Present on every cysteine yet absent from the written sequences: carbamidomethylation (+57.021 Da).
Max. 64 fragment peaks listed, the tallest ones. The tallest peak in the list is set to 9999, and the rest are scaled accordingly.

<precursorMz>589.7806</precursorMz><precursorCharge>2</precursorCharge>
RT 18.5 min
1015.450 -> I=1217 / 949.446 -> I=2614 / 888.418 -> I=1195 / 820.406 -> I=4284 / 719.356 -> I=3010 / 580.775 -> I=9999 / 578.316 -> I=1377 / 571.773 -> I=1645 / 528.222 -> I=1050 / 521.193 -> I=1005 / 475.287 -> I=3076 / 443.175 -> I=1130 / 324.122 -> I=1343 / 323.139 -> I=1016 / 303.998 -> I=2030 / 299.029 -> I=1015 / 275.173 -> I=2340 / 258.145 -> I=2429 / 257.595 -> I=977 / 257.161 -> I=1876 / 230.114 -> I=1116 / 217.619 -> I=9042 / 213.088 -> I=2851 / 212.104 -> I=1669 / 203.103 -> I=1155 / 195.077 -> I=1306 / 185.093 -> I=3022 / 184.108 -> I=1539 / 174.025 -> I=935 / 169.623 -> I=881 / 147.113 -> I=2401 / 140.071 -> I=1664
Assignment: QTETEDSLQK
How sure: 99%
Lower-ranked matches: -
Chemical formula: C47H79N13O22
Matched intensity: 54%
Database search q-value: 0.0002
Protein: Guanylate kinase (guk1b, A0AB32U008)
Protein's organism: Danio rerio
Observed mass: 1177.547 Da
Fragment ions: y1 (147.113) | y2 (275.173) | y4 (475.287) | y6 (719.356) | y7 (820.406) | y8 (949.446) | b2 (230.114) | y2-H2O (257.161) | y2-NH3 (258.145) | b2-H2O (212.104) | b2-NH3 (213.088) | b4-NH3 (443.175) | precursor-H2O++ (580.775)

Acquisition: The sample material stems from Danio rerio. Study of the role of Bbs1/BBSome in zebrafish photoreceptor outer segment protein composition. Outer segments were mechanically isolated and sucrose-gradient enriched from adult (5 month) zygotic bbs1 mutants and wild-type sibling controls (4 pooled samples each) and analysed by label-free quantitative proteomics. The sample: material: photoreceptor outer segments (retina); genotype: bbs1 knockout; time: adult, 5 months; extract: sucrose gradient enriched outer segments. Cleaved with trypsin. The fragmentation method was HCD, and the measurements were made on Q Exactive HF.